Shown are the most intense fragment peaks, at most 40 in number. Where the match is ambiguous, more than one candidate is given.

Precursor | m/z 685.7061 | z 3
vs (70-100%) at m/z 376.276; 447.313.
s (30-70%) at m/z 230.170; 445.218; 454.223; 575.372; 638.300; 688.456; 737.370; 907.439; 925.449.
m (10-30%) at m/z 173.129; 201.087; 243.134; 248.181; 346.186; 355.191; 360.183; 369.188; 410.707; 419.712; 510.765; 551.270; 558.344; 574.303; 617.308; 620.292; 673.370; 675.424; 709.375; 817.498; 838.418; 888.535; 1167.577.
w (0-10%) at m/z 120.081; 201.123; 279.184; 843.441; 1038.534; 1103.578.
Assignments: y1 +K(+229.16) = 376.276, y2 +A = 447.313, y3 +Q = 575.372, y4 +L = 688.456, y5 +E = 817.498, y6 +A = 888.535, b3 +(+229.16)-SSM(+15.99) = 551.270, b4 +S = 638.300, b5 +V = 737.370, b6 +T = 838.418, b7 +S = 925.449, b8 +L = 1038.534, b9 +E = 1167.577, y3-NH3 = 558.344, b4-CH4SO = 574.303, b4-H2O = 620.292, b5-CH4SO = 673.370, b7-H2O = 907.439, b9-CH4SO = 1103.578, a5 = 709.375, int(VT-CO) = 173.129, int(EA) = 201.087, int(VT) = 201.123, int(LE) = 243.134, intact tag = 230.170
Match: (+229.16)-SSM(+15.99)SVTSLEAELQAK(+229.16) (confidence 0.99)
Modified residues: a TMT 6/10/11-plex tag on the N-terminus, oxidation on M3 and a TMT 6/10/11-plex tag on K15
Formula: C81[13C]8H153N19[15N]2O31S
Explained intensity: 74%
Protein: Sideroflexin-1 (SFXN1, Q9H9B4)
Residues: 291-305
Taxon: Homo sapiens
Stretches of unproven order: S1-M3

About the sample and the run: Material from Homo sapiens was analysed. Proteins were subjected to digestion with trypsin. Note that the data were acquired on Q Exactive with HCD fragmentation.